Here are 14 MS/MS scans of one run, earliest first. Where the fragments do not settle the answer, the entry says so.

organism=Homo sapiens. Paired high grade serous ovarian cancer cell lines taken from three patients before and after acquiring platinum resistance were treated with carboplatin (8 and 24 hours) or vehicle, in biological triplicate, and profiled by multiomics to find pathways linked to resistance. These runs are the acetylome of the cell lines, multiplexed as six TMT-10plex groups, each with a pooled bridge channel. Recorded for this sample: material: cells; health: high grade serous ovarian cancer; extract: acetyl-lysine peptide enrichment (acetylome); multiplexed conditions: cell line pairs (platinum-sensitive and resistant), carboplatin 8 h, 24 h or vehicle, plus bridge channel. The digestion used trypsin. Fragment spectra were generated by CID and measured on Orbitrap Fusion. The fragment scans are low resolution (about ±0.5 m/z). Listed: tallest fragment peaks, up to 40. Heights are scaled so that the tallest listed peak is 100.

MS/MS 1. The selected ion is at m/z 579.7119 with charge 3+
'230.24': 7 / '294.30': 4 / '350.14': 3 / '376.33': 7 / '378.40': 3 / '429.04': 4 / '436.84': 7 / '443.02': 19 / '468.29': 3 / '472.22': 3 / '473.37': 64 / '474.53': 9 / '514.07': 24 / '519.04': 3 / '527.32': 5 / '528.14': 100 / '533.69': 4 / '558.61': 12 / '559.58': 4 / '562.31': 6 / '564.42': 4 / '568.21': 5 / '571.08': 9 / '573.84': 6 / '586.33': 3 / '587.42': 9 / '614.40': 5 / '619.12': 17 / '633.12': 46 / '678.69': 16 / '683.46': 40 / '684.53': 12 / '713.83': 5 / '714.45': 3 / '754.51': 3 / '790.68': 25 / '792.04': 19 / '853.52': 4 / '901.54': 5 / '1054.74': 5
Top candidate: (tmt)-K(tmt)PAEK(ac)PLPK(tmt) 99%
What each peak is: 376.33 [y1], 443.02 [b4^2], 473.37 [y2], 474.53 [y2+i], 527.32 [y7^2], 528.14 [b5^2], 586.33 [y3], 587.42 [b1], 633.12 [b7^2], 683.46 [y4], 853.52 [y5], 1054.74 [b5]

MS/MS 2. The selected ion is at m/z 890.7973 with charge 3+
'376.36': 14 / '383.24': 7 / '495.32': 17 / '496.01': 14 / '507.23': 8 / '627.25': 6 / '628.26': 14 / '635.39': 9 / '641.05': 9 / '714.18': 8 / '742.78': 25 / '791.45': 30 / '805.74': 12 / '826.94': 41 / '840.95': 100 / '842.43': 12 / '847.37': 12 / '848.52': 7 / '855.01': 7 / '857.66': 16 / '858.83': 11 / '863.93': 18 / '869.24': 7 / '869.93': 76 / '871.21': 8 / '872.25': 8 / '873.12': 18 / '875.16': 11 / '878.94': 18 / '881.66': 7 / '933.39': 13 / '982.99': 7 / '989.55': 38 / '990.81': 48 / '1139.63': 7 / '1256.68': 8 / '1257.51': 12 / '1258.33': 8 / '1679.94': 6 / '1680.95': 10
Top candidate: (tmt)-MFRPMEEEFGPVPSK(ac)QMK(tmt) isolated at M+2 90%
What each peak is: 376.36 [y1], 495.32 [y6^2], 507.23 [y2 or y11^3], 635.39 [y3], 714.18 [b9^2], 742.78 [b10^2], 805.74 [y4], 989.55 [y6], 1679.94 [b12]

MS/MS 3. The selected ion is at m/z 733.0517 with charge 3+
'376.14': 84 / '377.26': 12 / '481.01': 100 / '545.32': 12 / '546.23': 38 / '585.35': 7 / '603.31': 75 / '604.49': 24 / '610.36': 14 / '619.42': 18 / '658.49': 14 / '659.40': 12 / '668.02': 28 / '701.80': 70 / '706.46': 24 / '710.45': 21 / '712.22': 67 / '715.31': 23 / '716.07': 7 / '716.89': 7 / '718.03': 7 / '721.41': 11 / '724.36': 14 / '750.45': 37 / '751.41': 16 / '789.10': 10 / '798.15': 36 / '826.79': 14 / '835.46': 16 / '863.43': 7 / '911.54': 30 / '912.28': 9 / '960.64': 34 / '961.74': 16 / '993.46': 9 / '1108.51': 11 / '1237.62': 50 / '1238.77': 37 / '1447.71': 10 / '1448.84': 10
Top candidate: (tmt)-DVDFEGTDEPIFGK(ac)K(tmt) 99%
What each peak is: 376.14 [y1], 377.26 [y1+i], 481.01 [y6^2], 545.32 [y7^2], 546.23 [y2], 603.31 [y3], 604.49 [y3+i], 610.36 [b9-H2O^2], 619.42 [b9^2], 668.02 [b10^2], 706.46 [b4], 715.31 [b11-H2O^2], 724.36 [b11^2], 750.45 [y4], 751.41 [y4+i], 789.10 [b12-H2O^2], 798.15 [b12^2], 826.79 [b13^2], 835.46 [b5], 863.43 [y5], 911.54 [b14^2], 960.64 [y6], 961.74 [y6+i], 993.46 [b7], 1108.51 [b8], 1237.62 [b9], 1238.77 [b9+i], 1447.71 [b11], 1448.84 [b11+i]

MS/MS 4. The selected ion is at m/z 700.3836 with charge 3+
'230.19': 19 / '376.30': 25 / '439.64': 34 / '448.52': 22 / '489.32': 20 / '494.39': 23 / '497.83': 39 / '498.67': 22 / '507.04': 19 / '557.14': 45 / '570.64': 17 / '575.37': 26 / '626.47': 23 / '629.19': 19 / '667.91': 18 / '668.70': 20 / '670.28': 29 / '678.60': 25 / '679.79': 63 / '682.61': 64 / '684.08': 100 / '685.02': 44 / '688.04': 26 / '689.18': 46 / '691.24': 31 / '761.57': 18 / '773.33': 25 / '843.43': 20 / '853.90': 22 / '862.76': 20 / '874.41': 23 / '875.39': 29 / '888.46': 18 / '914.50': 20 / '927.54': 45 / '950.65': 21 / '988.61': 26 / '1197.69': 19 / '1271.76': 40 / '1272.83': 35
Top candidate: (tmt)-YAPTEVGLHEM(ox)HIK(tmt) 40%
What each peak is: 376.30 [y1], 489.32 [y2], 575.37 [b13^3], 626.47 [y3], 773.33 [y4 or b5-H2O], 853.90 [y13^2 or b13-H2O^2], 862.76 [b13^2], 1197.69 [b9]

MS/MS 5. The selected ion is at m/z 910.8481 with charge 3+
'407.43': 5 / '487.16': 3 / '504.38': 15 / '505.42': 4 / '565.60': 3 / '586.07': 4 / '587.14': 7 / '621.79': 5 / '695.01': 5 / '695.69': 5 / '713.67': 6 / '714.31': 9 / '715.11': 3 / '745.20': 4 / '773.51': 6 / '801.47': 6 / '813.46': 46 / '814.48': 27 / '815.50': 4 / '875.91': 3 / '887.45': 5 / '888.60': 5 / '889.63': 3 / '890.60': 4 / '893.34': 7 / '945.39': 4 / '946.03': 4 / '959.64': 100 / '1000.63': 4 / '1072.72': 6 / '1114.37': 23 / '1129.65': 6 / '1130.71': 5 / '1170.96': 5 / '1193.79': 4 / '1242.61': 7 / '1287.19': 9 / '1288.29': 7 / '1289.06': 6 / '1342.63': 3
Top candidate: unknown

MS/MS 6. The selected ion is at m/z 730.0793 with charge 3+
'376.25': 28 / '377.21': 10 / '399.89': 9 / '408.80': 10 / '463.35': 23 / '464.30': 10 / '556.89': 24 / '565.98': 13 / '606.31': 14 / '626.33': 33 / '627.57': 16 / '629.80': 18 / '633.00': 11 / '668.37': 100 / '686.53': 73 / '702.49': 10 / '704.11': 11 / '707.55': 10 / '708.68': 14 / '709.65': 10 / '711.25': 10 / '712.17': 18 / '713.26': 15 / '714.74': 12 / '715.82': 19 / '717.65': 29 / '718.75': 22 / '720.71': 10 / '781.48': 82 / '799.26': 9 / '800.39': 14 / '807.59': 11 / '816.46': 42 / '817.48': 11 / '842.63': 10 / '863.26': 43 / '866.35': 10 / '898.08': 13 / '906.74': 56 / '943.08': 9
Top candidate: (tmt)-ATFFAVTYQIPNTQK(tmt) isolated at M+1 80%
What each peak is: 376.25 [y1], 377.21 [y1+i], 408.80 [y5^2], 565.98 [b8^2], 629.80 [b9^2], 686.53 [b10^2], 711.25 [y10^2], 816.46 [y5], 817.48 [y5+i], 842.63 [b13^2], 866.35 [b6], 906.74 [b14^2]

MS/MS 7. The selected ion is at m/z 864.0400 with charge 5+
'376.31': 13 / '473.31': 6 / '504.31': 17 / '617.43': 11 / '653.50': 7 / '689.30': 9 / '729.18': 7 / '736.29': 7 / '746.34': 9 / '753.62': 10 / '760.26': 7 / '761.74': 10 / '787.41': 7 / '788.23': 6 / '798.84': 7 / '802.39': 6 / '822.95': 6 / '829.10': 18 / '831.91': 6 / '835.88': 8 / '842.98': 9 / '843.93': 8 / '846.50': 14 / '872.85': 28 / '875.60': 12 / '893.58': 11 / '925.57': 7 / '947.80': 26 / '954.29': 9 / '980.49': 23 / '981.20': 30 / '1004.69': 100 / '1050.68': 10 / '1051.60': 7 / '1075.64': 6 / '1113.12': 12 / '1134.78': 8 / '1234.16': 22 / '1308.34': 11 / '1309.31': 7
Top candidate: (tmt)-WVYHNHIFWTLPHEYC(cam)AMPQVAPDLYAELQK(tmt) isolated at M+1 85%
What each peak is: 376.31 [y1], 504.31 [y2], 617.43 [y3], 653.50 [y9^2], 746.34 [y4], 787.41 [a4], 802.39 [y12^2], 829.10 [b17^3], 872.85 [b18^3], 947.80 [b20^3], 980.49 [y6], 981.20 [b13^2], 1075.64 [y7-H2O], 1308.34 [b18^2]

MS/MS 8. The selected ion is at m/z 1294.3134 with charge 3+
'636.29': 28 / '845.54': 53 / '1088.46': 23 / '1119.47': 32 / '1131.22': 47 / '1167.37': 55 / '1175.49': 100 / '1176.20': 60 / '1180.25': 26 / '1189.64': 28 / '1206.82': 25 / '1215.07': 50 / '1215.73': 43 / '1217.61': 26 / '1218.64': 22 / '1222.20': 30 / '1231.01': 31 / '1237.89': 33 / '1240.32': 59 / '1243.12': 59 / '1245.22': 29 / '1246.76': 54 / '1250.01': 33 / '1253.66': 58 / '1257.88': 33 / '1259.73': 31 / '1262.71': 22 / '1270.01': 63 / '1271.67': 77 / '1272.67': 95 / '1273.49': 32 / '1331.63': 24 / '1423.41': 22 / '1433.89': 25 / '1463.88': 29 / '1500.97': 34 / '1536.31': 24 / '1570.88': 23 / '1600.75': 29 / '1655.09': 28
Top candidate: (tmt)-ETINNLDTSSSDFTILQEIEEPSLEPENEK(tmt) isolated at M+1 60%
What each peak is: 636.29 [y9^2], 845.54 [y5], 1119.47 [b18^2], 1167.37 [b19-H2O^2], 1176.20 [b19^2], 1189.64 [a9], 1217.61 [b9], 1218.64 [b9+i], 1245.22 [y19^2], 1271.67 [y9]

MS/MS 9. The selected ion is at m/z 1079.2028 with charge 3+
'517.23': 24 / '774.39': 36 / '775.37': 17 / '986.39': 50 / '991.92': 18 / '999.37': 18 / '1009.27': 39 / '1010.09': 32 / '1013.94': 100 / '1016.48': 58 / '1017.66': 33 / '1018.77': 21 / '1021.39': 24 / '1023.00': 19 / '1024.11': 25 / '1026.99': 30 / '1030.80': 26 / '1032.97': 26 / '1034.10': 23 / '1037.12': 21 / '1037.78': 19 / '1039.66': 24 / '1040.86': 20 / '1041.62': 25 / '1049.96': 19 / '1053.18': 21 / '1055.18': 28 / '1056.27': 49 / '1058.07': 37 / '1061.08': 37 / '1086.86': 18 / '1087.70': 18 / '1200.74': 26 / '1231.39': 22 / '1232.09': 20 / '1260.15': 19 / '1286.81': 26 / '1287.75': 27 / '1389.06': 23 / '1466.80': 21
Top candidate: (tmt)-SYFAFLQTVTGSGMSEVIANQGAENVER isolated at M+1 85%
What each peak is: 517.23 [y4], 774.39 [y7], 775.37 [y7+i], 999.37 [y9-NH3], 1009.27 [b17-H2O^2], 1016.48 [y9], 1017.66 [y9+i], 1200.74 [y11], 1231.39 [b21^2], 1286.81 [b9]

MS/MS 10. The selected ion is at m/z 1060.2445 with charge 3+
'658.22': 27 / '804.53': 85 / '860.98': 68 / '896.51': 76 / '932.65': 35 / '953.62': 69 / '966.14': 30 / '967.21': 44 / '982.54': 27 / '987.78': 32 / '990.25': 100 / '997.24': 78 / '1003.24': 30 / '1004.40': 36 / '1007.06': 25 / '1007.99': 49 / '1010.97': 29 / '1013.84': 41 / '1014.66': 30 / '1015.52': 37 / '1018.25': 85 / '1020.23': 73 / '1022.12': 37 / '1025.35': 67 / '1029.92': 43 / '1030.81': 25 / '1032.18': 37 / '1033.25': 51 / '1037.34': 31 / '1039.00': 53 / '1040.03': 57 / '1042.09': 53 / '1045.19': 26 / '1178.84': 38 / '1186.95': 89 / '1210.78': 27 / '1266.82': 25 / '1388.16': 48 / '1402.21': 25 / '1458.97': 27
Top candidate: (tmt)-GLALNFSVFHYEIANSPEEAISLAK(tmt) 90%
What each peak is: 804.53 [b12^2], 860.98 [b13^2], 896.51 [b14^2], 932.65 [b7 or y15^2], 953.62 [b15^2], 997.24 [b16^2], 1178.84 [b9], 1186.95 [y9], 1266.82 [b21^2], 1388.16 [y11], 1402.21 [b24^2], 1458.97 [y12]

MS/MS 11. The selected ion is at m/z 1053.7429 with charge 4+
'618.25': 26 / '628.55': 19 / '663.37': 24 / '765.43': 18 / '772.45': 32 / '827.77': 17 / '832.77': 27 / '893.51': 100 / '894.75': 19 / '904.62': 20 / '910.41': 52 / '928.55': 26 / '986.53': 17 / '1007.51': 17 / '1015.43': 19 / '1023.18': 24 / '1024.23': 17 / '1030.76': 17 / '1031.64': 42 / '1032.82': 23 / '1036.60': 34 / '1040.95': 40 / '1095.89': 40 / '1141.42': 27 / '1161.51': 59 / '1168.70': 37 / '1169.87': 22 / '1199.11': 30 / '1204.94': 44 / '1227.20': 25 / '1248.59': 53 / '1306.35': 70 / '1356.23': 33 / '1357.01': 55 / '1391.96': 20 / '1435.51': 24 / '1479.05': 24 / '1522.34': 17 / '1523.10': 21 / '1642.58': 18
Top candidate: (tmt)-SWDFGAFQSSSATDSSMEEIFQ(deam)HLMAYHQEASK(tmt) 75%; or (tmt)-SWDFGAFQSSSATDSSMEEIFQHLMAYHQEASK(tmt) isolated at M+1 15%
What each peak is, assuming the first: 618.25 [b3], 628.55 [b9^2], 663.37 [y4], 765.43 [b4], 772.45 [y11^2], 893.51 [b6], 928.55 [y6], 986.53 [y24^3], 1031.64 [y15^2], 1095.89 [y16^2], 1141.42 [b28^3], 1161.51 [y17^2], 1168.70 [b8], 1169.87 [b8+i], 1199.11 [y30^3], 1204.94 [y18^2], 1227.20 [b30^3], 1248.59 [y19^2], 1306.35 [y20^2], 1357.01 [y21^2], 1391.96 [y22^2], 1435.51 [y23^2], 1479.05 [y24^2], 1523.10 [y25^2], 1642.58 [b27^2]

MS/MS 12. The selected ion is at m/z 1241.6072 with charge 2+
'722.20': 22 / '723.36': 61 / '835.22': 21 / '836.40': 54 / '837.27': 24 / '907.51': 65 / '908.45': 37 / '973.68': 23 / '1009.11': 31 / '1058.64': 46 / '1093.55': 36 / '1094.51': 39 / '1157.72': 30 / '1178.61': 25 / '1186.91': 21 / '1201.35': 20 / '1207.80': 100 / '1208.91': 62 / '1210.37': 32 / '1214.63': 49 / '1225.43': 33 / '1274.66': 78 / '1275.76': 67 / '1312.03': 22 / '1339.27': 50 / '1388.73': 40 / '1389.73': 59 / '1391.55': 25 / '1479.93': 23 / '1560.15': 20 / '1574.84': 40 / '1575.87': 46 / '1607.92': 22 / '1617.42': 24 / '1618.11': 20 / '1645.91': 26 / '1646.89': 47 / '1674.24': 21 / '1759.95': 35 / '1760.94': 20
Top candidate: (tmt)-C(cam)WFLAWNPAGTLLASC(cam)GGDR isolated at M+1 90%
What each peak is: 722.20 [y7], 723.36 [b3], 835.22 [y8], 836.40 [b4], 837.27 [b4+i], 907.51 [b5], 908.45 [b5+i], 1093.55 [b6], 1207.80 [b7], 1208.91 [b7+i], 1274.66 [y13], 1275.76 [y13+i], 1388.73 [y14], 1574.84 [y15], 1575.87 [y15+i], 1645.91 [y16], 1646.89 [b12], 1759.95 [b13], 1760.94 [b13+i]

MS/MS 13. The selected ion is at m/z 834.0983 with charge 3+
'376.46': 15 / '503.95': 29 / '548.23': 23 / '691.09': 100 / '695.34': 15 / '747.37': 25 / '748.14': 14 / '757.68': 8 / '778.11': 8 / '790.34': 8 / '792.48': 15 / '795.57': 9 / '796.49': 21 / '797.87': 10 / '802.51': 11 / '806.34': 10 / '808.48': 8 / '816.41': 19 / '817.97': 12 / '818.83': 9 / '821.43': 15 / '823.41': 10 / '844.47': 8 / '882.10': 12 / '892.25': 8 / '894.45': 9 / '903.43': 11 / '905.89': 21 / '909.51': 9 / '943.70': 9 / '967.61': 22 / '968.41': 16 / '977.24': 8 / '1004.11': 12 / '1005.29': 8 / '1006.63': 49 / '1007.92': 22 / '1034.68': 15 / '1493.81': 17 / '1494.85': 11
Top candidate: (tmt)-DGYIM(ox)MFNYLPITFGDK(tmt) isolated at M+1 50%; or (tmt)-DGYIMM(ox)FNYLPITFGDK(tmt) isolated at M+1 35%
What each peak is, assuming the first: 376.46 [y1], 503.95 [y7^2], 548.23 [y3], 691.09 [b9^2], 695.34 [y4], 747.37 [b10^2], 796.49 [y5], 909.51 [y6], 1006.63 [y7], 1493.81 [b10], 1494.85 [b10+i]

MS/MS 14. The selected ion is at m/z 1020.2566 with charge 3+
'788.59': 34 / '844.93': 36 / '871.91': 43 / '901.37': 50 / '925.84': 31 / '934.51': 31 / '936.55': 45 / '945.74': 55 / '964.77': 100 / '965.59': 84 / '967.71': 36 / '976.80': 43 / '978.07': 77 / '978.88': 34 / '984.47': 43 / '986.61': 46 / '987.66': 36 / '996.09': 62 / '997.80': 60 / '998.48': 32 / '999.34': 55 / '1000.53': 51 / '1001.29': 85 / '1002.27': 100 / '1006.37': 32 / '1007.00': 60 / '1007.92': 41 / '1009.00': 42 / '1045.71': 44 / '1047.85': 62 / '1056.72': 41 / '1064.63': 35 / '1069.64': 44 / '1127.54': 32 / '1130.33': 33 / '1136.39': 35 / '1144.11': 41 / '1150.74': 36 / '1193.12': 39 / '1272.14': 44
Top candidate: (tmt)-GADN(deam)LVAINLIVQHIQDILNGGPSK(tmt) 20%; or (tmt)-WQK(tmt)SAETC(cam)TSLSVEK(tmt)LFK(tmt) 15%; or (tmt)-GADNLVAINLIVQHIQDILNGGPSK(tmt) isolated at M+1 10%
What each peak is, assuming the first: 844.93 [b14^2], 984.47 [b8], 1130.33 [y19^2], 1136.39 [b19^2], 1193.12 [b20^2]